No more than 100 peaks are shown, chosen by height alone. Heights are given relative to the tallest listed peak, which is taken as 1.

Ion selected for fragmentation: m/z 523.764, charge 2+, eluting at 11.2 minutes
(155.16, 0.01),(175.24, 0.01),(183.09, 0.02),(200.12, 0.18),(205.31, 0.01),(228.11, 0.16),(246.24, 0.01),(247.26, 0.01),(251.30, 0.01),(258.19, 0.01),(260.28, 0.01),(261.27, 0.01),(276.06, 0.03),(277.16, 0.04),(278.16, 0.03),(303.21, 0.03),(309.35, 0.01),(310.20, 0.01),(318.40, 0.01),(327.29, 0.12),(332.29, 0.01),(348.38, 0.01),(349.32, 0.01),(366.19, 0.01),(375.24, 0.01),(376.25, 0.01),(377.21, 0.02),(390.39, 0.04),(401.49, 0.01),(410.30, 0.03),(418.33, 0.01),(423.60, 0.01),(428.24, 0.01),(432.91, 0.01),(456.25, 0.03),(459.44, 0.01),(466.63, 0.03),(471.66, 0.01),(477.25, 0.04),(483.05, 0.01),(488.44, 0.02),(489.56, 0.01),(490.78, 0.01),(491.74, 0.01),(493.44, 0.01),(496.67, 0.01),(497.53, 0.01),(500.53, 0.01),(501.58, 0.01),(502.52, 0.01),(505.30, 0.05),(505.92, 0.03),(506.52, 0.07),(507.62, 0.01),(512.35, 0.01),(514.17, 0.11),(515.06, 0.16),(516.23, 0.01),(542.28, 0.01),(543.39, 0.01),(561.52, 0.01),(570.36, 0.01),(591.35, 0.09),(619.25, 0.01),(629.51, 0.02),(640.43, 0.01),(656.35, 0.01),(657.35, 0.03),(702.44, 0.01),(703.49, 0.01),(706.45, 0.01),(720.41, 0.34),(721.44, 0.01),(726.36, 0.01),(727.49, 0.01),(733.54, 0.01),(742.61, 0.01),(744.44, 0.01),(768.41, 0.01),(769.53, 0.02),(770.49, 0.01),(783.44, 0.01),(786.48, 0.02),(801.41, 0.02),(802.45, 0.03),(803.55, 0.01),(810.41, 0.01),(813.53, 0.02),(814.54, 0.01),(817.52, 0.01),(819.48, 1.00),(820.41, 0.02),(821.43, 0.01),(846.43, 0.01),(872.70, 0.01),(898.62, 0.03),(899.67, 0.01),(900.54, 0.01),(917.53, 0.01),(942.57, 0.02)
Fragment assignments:
303.21: y3 +GAR
390.39: y4 +S
477.25: y5 +S
591.35: y6 +N
720.41: y7 +E
819.48: y8 +V
410.30: y8++
228.11: b2 +NI
327.29: b3 +V
456.25: b4 +E
657.35: b6 +NS
802.45: y8-NH3
200.12: a2
515.06: p-H2O++
721.44: y7 isotope
803.55: y8-NH3 isotope
820.41: y8 isotope
Proposed sequence: NIVENSSGAR, probability 99%
Modified residues: none; Calculated mass: 1045.5152 Da; Intensity explained: 65%; Bonds covered: 6 of 9; Precursor neutral mass: 1045.513 Da

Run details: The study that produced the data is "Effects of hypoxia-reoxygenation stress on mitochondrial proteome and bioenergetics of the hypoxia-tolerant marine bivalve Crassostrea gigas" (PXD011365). Sample source (organism): Magallana gigas. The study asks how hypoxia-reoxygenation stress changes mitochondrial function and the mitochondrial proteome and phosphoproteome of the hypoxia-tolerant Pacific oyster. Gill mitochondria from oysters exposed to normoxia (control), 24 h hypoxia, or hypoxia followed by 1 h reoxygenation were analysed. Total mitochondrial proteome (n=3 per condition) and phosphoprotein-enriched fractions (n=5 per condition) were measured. Sample conditions: material: gill mitochondria. The sample was digested using trypsin. Fragmentation method: CID. Fragment masses are of low resolution, good to about 0.5 m/z.